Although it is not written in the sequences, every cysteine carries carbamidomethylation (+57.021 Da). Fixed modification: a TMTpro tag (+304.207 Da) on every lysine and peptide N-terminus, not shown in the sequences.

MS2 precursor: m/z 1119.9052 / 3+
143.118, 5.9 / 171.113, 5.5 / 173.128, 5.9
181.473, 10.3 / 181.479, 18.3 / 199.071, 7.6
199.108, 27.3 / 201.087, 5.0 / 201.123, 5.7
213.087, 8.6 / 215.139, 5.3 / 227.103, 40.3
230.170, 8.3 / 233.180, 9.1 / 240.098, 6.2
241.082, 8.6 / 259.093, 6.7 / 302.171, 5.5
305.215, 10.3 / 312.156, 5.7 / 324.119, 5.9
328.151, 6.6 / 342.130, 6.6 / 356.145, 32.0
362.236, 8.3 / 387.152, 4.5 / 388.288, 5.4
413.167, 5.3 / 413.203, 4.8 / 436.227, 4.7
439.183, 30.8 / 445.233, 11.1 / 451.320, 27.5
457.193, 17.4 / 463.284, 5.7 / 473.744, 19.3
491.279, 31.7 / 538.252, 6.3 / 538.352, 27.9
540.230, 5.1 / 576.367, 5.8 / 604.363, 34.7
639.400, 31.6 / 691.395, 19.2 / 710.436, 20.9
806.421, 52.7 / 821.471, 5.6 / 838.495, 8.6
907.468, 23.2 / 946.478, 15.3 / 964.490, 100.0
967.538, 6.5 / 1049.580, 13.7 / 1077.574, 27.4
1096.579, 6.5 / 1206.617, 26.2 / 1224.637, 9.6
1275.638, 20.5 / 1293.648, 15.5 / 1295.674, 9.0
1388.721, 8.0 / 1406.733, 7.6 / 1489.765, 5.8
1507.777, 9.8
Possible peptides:
1. GELSDTGIESLTPEETVAGAEEQATSK, 99%
Theoretical neutral mass: 3356.6968 Da; Explained intensity: 81%; Bond coverage: 21 of 26
Assigned peaks:
143.118, 5.9 internal-GI-CO / 171.113, 5.5 internal-GI / 173.128, 5.9 internal-LS-CO
181.473, 10.3 unknown / 181.479, 18.3 unknown / 199.071, 7.6 unknown
199.108, 27.3 internal-TP / 201.087, 5.0 internal-AE / 201.123, 5.7 internal-LS
213.087, 8.6 unknown / 215.139, 5.3 internal-LT / 227.103, 40.3 internal-PE
230.170, 8.3 unknown / 233.180, 9.1 unknown / 240.098, 6.2 unknown
241.082, 8.6 internal-EE-H2O / 259.093, 6.7 internal-EE / 302.171, 5.5 internal-SLT
305.215, 10.3 cleaved tag / 312.156, 5.7 unknown / 324.119, 5.9 unknown
328.151, 6.6 internal-TPE / 342.130, 6.6 unknown / 356.145, 32.0 internal-PEE
362.236, 8.3 b1 / 387.152, 4.5 internal-EEQ / 388.288, 5.4 unknown
413.167, 5.3 unknown / 413.203, 4.8 unknown / 436.227, 4.7 unknown
439.183, 30.8 unknown / 445.233, 11.1 unknown / 451.320, 27.5 y1
457.193, 17.4 internal-TPEE / 463.284, 5.7 a2 / 473.744, 19.3 unknown
491.279, 31.7 b2 / 538.252, 6.3 unknown / 538.352, 27.9 y2
540.230, 5.1 unknown / 576.367, 5.8 a3 / 604.363, 34.7 b3
639.400, 31.6 y3 / 691.395, 19.2 b4 / 710.436, 20.9 y4
806.421, 52.7 b5 / 821.471, 5.6 y5-NH3 / 838.495, 8.6 y5
907.468, 23.2 b6 / 946.478, 15.3 b7-H2O / 964.490, 100.0 b7
967.538, 6.5 y6 / 1049.580, 13.7 a8 / 1077.574, 27.4 b8
1096.579, 6.5 y7 / 1206.617, 26.2 b9 / 1224.637, 9.6 y9
1275.638, 20.5 b10-H2O / 1293.648, 15.5 b10 / 1295.674, 9.0 y10
1388.721, 8.0 b11-H2O / 1406.733, 7.6 b11 / 1489.765, 5.8 b12-H2O
1507.777, 9.8 b12

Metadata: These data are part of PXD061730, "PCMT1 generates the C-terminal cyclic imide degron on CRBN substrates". Organisms in this study: Homo sapiens and Mus musculus. Urea lysis, reduction and alkylation, methanol-chloroform precipitation, Lys-C/trypsin digestion, TMTpro 16-plex labelling, high-pH reverse-phase fractionation into 20 pooled fractions, LC-MS/MS on an Orbitrap Eclipse. Sample conditions: run type: fraction series; material: hippocampus; tmt channels: wild type and Crbn knockout mice (4 each); fraction: 10. Protease for the digest: trypsin. The fragmentation method was HCD, and the measurements were made on Orbitrap Eclipse.